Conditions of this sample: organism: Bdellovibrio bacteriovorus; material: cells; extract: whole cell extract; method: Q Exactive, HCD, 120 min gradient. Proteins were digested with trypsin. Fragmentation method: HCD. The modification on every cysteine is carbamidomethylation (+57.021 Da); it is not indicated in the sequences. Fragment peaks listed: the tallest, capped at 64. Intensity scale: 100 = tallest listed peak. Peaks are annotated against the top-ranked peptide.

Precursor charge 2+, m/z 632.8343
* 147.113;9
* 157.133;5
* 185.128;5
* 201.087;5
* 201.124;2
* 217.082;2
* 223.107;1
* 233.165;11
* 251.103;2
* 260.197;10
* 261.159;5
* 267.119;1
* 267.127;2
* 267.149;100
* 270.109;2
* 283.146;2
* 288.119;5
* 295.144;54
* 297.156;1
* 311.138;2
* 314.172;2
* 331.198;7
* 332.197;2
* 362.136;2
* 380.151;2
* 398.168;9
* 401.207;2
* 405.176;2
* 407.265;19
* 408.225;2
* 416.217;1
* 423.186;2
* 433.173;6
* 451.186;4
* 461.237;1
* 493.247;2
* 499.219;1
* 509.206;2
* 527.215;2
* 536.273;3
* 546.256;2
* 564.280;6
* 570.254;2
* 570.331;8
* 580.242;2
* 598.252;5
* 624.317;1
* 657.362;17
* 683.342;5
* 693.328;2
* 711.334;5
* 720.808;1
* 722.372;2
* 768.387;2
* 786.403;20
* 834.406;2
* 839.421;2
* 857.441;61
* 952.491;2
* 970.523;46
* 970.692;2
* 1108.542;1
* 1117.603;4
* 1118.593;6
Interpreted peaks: 147.113 is y1 +K | 260.197 is y2 +L | 407.265 is y3 +F | 570.331 is y4 +Y | 657.362 is y5 +S | 786.403 is y6 +E | 857.441 is y7 +A | 970.523 is y8 +I | 295.144 is b2 +FF | 408.225 is b3 +I | 768.387 is y6-H2O | 839.421 is y7-H2O | 267.149 is a2 | 624.317 is precursor-NH3++ | 157.133 is internal IA-CO | 185.128 is internal IA | 201.087 is internal AE | 217.082 is internal ES | 223.107 is internal SY-CO | 233.165 is internal FI-CO | 251.103 is internal SY | 261.159 is internal FI | 270.109 is internal AES-H2O | 283.146 is internal YF-CO | 288.119 is internal AES | 311.138 is internal YF | 314.172 is internal IAE | 332.197 is internal FIA | 398.168 is internal SYF | 461.237 is internal FIAE | 527.215 is internal ESYF
Suggested sequence: FFIAESYFLK (prob. 99%)
PTMs: none; Elemental formula: C65H89N11O15; Monoisotopic mass: 1263.6540 Da; Precursor error: +0.1 ppm; Explained intensity: 82%; Bond coverage: 8 of 9; Precursor neutral mass: 1263.654 Da; Stretches of unproven order: none